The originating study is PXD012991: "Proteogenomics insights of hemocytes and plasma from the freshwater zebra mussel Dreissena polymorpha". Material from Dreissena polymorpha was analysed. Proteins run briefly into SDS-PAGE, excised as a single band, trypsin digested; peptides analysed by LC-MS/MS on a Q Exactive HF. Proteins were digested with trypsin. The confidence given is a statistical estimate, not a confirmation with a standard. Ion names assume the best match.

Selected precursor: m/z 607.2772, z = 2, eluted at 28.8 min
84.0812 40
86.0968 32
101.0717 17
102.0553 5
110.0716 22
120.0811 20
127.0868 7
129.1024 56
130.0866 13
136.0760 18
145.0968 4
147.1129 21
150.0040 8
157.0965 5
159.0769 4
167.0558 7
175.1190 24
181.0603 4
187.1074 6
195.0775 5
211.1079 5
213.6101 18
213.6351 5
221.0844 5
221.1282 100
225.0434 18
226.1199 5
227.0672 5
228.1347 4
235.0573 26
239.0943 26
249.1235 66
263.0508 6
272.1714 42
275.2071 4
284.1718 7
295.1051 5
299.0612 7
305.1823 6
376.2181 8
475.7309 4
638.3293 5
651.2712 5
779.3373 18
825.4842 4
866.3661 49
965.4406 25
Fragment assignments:
y1: 147.11
y3: 305.18
y4: 376.22
y6: 651.27
y8: 779.34
y9: 866.37
y10: 965.44
b2: 249.12
y1-H2O: 129.10
y1-NH3: 130.09
a2: 221.13
internal-AS: 159.08
internal-VS: 187.11
imm(K-NH3): 84.08
imm(F): 120.08
Likeliest peptide: TFVSGAC[+57.0215]DASAK, probability 99%
Theoretical neutral mass: 1212.5445 Da | Precursor error: -3.8 ppm | Intensity explained: 55% | Bond coverage: 7 of 11 | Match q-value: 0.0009 | Source protein: Guanine nucleotide-binding protein subunit beta (DPMN_124226, A0A9D4GV91) | Location: 199-210 | Protein's organism: Dreissena polymorpha | Precursor neutral mass: 1212.540 Da | Residues the ladder does not order: T1-F2, G5-A6, C7-D8, S10-A11